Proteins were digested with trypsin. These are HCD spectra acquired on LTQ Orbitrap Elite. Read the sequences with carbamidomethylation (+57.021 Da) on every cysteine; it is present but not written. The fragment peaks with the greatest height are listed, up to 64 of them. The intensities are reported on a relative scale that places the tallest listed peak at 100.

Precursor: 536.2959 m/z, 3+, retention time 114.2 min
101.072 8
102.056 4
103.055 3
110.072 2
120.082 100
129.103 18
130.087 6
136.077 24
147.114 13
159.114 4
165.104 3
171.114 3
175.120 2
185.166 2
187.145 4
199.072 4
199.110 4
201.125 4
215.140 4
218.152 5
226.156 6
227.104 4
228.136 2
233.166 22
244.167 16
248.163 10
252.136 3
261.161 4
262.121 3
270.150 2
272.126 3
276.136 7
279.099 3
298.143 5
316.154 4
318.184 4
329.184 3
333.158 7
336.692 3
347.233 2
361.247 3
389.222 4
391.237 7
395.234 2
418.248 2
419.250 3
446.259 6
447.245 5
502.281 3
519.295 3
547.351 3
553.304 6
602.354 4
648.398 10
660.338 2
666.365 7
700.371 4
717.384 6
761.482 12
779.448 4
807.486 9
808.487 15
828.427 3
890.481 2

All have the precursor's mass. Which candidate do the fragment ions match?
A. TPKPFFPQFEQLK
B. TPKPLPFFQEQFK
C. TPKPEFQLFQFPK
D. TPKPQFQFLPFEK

Candidate C. b and y ions matched in the spectrum: 2 for A, 3 for B, 10 for C and 3 for D.

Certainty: almost certain, 99%
Assignments:
- 101.072: immonium Q
- 102.056: immonium E
- 120.082: immonium F
- 129.103: y1-H2O
- 130.087: y1-NH3
- 147.114: y1
- 171.114: a2
- 199.110: b2
- 226.156: y2-H2O
- 244.167: y2
- 389.222: int FQL
- 391.237: y3
- 519.295: y4
- 553.304: b5
- 666.365: y5
- 700.371: b6
- 779.448: y6
- 828.427: b7
- 890.481: y7-NH3